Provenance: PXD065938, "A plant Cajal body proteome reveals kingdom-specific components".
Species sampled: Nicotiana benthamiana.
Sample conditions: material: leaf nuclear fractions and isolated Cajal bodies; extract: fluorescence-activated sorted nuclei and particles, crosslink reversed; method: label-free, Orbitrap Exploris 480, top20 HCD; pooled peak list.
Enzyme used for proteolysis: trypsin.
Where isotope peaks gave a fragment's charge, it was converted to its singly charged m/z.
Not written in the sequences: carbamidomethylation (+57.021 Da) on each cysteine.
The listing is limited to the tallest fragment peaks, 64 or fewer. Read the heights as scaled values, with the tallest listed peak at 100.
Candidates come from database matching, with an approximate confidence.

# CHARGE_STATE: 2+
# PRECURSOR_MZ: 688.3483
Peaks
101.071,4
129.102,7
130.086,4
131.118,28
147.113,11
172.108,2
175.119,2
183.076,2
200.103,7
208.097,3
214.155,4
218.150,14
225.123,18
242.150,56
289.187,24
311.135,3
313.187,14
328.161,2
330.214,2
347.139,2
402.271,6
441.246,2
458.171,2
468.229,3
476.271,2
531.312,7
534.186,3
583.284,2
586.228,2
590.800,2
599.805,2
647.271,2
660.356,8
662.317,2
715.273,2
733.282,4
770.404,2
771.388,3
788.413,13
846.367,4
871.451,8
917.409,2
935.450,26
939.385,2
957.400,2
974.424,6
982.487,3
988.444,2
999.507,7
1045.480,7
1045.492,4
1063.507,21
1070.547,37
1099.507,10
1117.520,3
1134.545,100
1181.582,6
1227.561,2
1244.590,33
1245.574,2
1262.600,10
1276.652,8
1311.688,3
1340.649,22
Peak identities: 147.113 (y1 +K); 218.150 (y2 +A); 289.187 (y3 +A); 402.271 (y4 +I); 531.312 (y5 +E); 660.356 (y6 +E); 788.413 (y7 +Q); 935.450 (y8 +M[Oxidation]); 468.229 (y8++); 1063.507 (y9 +Q); 1134.545 (y10 +A); 1262.600 (y11 +Q); 242.150 (b2 +IQ); 313.187 (b3 +A); 441.246 (b4 +Q); 974.424 (b8); 129.102 (y1-H2O); 130.086 (y1-NH3); 770.404 (y7-H2O); 771.388 (y7-NH3); 871.451 (y8-CH4SO); 999.507 (y9-CH4SO); 1045.492 (y9-H2O); 1070.547 (y10-CH4SO); 1117.520 (y10-NH3); 1244.590 (y11-H2O); 1245.574 (y11-NH3); 225.123 (b2-NH3); 957.400 (b8-NH3); 214.155 (a2); 172.108 (internal QA-CO); 200.103 (internal QA); 328.161 (internal QAQ); 347.139 (internal AQM[Oxidation]); 534.186 (internal M[Oxidation]QEE); 101.071 (Q immonium)
Best candidate: IQAQM[Oxidation]QEEIAAK
Confidence in the match: firm, 99%
Modifications: oxidation on M5
Elemental formula: C57H98N16O21S
Calculated mass: 1374.6813 Da
Explained intensity: 79%
Bond coverage: 11 of 11
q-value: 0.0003
Measured neutral mass: 1374.682 Da